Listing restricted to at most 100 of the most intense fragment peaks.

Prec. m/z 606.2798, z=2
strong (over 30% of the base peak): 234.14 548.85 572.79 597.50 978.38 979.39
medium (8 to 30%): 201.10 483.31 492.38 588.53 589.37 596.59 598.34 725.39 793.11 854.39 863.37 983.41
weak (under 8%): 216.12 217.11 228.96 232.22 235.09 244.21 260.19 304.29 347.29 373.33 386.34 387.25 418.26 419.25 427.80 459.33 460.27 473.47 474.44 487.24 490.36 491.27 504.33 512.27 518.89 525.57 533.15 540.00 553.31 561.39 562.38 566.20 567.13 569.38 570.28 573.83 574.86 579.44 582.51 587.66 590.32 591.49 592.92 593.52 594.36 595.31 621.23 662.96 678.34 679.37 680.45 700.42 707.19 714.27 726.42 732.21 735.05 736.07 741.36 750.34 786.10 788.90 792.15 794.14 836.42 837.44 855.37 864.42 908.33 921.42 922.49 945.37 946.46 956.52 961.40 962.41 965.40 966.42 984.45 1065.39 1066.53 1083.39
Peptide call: DIEEGRYDSK, 0.99
Modifications: none
Molecular formula: C50H78N14O21
Bond coverage: 8 of 9
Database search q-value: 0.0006
Measured neutral mass: 1210.545 Da
Order not shown by the fragments: G5-R6
Identified fragments: y2 (234.14), y4 (512.27), y6 (725.39), y7 (854.39), y8 (983.41), y8++ (492.38), y9++ (548.85), b6 (700.42), b7 (863.37), b8 (978.38), b9 (1065.39), y2-H2O (216.12), y7-H2O (836.42), y8-H2O (965.40), y8-H2O++ (483.31), b8-NH3 (961.40), a2 (201.10), precursor-H2O++ (597.50), y6 isotope (726.42), y7 isotope (855.37), b7 isotope (864.42), b8 isotope (979.39), y8 isotope (984.45), b9 isotope (1066.53)

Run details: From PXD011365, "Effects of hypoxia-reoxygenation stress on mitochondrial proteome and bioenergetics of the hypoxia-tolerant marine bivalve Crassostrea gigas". The specimen is from Magallana gigas. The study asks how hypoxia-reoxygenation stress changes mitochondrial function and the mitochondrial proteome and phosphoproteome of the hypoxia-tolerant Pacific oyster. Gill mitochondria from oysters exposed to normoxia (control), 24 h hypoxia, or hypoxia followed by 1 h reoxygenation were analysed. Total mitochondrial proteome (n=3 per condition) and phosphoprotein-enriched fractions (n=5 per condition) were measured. Proteolysis: trypsin. Fragment m/z values are accurate only to about 0.5.